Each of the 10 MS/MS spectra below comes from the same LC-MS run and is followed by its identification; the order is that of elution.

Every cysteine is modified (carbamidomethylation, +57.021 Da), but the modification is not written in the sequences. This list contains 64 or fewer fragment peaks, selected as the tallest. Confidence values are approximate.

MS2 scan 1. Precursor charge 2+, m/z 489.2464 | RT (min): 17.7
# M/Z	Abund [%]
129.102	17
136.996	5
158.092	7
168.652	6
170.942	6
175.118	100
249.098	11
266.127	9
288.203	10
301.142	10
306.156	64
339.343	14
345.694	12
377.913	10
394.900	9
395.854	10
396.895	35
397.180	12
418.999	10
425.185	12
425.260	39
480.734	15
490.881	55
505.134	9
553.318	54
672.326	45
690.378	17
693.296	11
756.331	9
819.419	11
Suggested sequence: ASEHQHIR (near certain)
PTMs: none | Chemical formula: C40H64N16O13 | Explained intensity: 46% | Protein's organism: Rattus norvegicus
Labelled peaks:
175.118	y1
553.318	y4
425.260	y3
690.378	y5
480.734	parent-NH3++
345.694	y5++
397.180	a4
425.185	b4
819.419	y6
288.203	y2
158.092	y1-NH3

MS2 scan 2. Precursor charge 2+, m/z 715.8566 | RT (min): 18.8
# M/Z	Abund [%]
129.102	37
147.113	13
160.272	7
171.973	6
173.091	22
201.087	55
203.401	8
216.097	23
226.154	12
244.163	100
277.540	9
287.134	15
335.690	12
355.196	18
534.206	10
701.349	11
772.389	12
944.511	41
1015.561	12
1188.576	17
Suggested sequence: AESQAADEKKEPK (very likely)
PTMs: none | Chemical formula: C59H99N17O24 | Explained intensity: 79% | Protein's organism: Rattus norvegicus
Labelled peaks:
244.163	y2
201.087	b2
944.511	y8
129.102	y1-H2O
216.097	internal SQ
173.091	a2
355.196	y3-H2O
287.134	internal SQA
147.113	y1
1015.561	y9
226.154	y2-H2O

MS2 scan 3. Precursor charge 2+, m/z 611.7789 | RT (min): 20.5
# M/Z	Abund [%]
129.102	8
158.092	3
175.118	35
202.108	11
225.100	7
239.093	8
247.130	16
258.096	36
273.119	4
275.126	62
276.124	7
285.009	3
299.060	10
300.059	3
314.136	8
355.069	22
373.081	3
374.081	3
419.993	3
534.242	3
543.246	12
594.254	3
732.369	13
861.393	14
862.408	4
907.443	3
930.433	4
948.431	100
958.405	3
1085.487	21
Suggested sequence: HHSENQSLDR (near certain)
PTMs: none | Chemical formula: C48H75N19O19 | Explained intensity: 66%
Labelled peaks:
948.431	y8
275.126	b2
175.118	y1
1085.487	y9
247.130	a2
861.393	y7
732.369	y6
543.246	y9++
930.433	y8-H2O
273.119	y2-NH3
534.242	y9-H2O++
158.092	y1-NH3

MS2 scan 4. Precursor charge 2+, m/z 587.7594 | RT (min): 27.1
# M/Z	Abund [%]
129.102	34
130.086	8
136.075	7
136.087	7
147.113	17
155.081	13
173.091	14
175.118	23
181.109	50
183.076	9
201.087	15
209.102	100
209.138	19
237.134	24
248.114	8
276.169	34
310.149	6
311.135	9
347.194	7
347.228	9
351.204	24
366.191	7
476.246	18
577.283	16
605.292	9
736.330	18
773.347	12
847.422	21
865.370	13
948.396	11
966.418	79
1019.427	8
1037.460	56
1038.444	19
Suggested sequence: HATEMEAETR (near certain)
PTMs: none | Chemical formula: C46H75N15O19S | Explained intensity: 66% | Protein's organism: Rattus norvegicus
Labelled peaks:
209.102	b2
966.418	y8
1037.460	y9
181.109	a2
276.169	y2
175.118	y1
476.246	y4
736.330	y6
201.087	internal EA
173.091	internal AT
155.081	internal AT-H2O
865.370	y7
948.396	y8-H2O
183.076	internal EA-H2O
605.292	y5
1019.427	y9-H2O
310.149	b3

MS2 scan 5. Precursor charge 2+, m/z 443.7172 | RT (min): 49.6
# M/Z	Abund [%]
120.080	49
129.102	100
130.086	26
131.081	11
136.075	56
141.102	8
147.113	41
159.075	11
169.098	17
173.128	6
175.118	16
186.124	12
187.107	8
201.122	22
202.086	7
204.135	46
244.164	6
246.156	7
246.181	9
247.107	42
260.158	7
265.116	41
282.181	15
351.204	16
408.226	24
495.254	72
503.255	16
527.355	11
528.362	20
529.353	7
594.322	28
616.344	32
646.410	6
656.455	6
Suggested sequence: EYVSGFGK (near certain)
PTMs: none | Chemical formula: C41H59N9O13 | Explained intensity: 65% | Protein's organism: Rattus norvegicus
Labelled peaks:
129.102	y1-H2O
495.254	y5
136.075	immonium Y
120.080	immonium F
204.135	y2
147.113	y1
265.116	a2
594.322	y6
130.086	y1-NH3
408.226	y4
351.204	y3
186.124	y2-H2O
187.107	y2-NH3

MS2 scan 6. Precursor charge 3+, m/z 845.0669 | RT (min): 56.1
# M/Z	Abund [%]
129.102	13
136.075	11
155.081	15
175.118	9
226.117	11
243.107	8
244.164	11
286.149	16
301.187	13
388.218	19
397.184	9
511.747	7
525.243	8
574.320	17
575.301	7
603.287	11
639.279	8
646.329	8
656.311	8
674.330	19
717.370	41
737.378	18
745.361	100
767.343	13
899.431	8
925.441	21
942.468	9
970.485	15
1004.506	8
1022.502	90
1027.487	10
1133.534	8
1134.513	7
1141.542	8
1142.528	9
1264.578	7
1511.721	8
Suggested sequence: REPGYAAPGAGNQNQPGMYSVSGPK (near certain)
PTMs: none | Chemical formula: C108H165N33O36S | Explained intensity: 90% | Protein's organism: Rattus norvegicus
Labelled peaks:
745.361	b7
1022.502	y10
717.370	a7
925.441	y9
674.330	b6
388.218	y4
737.378	y7
574.320	y6
286.149	b2
970.485	b10
155.081	internal PG
129.102	y1-H2O
301.187	y3
603.287	b5
136.075	immonium Y
244.164	y2
226.117	internal QP
1027.487	b11
397.184	internal NQPG
243.107	internal NQ
1511.721	b15
525.243	internal PGAGNQ
1133.534	y11-NH3
1141.542	b12
656.311	b6-H2O
1004.506	y10-H2O
899.431	b9
646.329	a6
1264.578	y12
511.747	y10++

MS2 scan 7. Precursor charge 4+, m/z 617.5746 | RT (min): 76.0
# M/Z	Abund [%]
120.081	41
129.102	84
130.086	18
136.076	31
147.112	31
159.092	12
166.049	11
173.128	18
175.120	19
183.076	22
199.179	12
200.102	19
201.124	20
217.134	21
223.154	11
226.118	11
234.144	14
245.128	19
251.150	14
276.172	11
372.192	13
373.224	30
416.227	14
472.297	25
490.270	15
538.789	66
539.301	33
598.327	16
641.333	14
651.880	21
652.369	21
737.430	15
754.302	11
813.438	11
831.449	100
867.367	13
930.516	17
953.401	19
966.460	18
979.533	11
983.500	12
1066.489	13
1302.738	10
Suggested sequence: AQDEGHLSDIVPFKVPGKDTVSK (very likely)
PTMs: none | Chemical formula: C109H175N29O36 | Explained intensity: 48% | Protein's organism: Rattus norvegicus
Labelled peaks:
831.449	y8
129.102	y1-H2O
120.081	immonium F
147.112	y1
373.224	internal PFK
183.076	b2-NH3
651.880	y12++
200.102	b2
953.401	b9
130.086	y1-NH3
930.516	y9
416.227	y8++
234.144	y2
1066.489	b10
813.438	y8-H2O
1302.738	y12

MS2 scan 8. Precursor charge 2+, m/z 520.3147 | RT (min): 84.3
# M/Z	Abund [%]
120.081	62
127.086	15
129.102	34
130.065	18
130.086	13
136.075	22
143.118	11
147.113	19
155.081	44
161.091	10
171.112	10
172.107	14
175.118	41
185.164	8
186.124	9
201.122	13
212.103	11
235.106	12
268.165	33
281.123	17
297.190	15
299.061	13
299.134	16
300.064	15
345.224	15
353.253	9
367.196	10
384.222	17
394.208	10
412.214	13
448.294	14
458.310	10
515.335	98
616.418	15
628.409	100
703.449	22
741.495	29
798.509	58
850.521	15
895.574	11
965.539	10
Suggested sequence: SGPGLIGLGIR (near certain)
PTMs: none | Chemical formula: C46H82N14O13 | Explained intensity: 62%
Labelled peaks:
628.409	y6
515.335	y5
798.509	y8
155.081	internal GP
175.118	y1
268.165	internal PGL
741.495	y7
281.123	b4-H2O
384.222	a5
299.134	b4
345.224	y3
127.086	internal GP-CO
448.294	y9++
412.214	b5
895.574	y9
143.118	internal GL-CO
212.103	internal GPG
458.310	y4
394.208	b5-H2O
171.112	internal GL

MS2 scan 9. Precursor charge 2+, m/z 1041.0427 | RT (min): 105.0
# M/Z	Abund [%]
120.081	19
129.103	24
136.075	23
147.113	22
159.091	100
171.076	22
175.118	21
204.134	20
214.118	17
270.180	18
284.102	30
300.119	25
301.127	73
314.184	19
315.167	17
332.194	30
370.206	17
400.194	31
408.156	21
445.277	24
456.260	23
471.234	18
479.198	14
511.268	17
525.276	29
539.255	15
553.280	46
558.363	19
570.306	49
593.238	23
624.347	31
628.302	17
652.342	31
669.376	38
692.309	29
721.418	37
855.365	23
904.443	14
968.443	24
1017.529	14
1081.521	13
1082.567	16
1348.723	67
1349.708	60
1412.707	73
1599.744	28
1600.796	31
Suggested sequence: VGIWNVPYM(+15.99)ANVYLIQGK (near certain)
PTMs: oxidation on M9 | Chemical formula: C98H149N23O25S | Explained intensity: 64% | Protein's organism: Rattus norvegicus
Labelled peaks:
159.091	immonium W
301.127	internal WN
1412.707	y12
1348.723	y12-CH4SO
570.306	b5
553.280	b5-NH3
669.376	b6
721.418	y6
652.342	b6-NH3
332.194	y3
692.309	internal PYM(+15.99)ANV
129.103	a2
445.277	y4
456.260	b4
593.238	internal PYM(+15.99)AN
136.075	immonium Y
147.113	y1
408.156	internal PYM(+15.99)
204.134	y2
558.363	y5
314.184	y3-H2O
471.234	internal GIWN
270.180	b3
315.167	y3-NH3
214.118	internal NV
479.198	internal PYM(+15.99)A

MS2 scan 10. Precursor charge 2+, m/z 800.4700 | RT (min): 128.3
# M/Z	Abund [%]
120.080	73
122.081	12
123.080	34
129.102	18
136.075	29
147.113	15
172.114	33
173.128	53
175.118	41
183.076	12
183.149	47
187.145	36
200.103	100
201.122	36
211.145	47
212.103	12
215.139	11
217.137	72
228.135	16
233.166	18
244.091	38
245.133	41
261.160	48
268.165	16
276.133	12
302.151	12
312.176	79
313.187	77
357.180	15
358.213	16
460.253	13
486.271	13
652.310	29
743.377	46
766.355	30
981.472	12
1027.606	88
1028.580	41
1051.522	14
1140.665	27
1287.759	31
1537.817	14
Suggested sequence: AQLFIPLNLGCLLK (very likely)
PTMs: only the fixed ones | Chemical formula: C75H126N18O18S | Explained intensity: 33% | Protein's organism: Rattus norvegicus
Labelled peaks:
200.103	b2
1027.606	y9
313.187	b3
120.080	immonium F
1287.759	y11
1140.665	y10
129.102	y1-H2O
358.213	internal FIP
147.113	y1
460.253	b4
183.076	b2-NH3

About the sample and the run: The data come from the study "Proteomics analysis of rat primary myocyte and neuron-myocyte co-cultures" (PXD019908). The sample analysed here came from Rattus norvegicus. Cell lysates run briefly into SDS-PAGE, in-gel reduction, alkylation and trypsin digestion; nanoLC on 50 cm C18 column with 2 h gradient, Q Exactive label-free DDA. The sample was digested using trypsin. Instrument used: Q Exactive.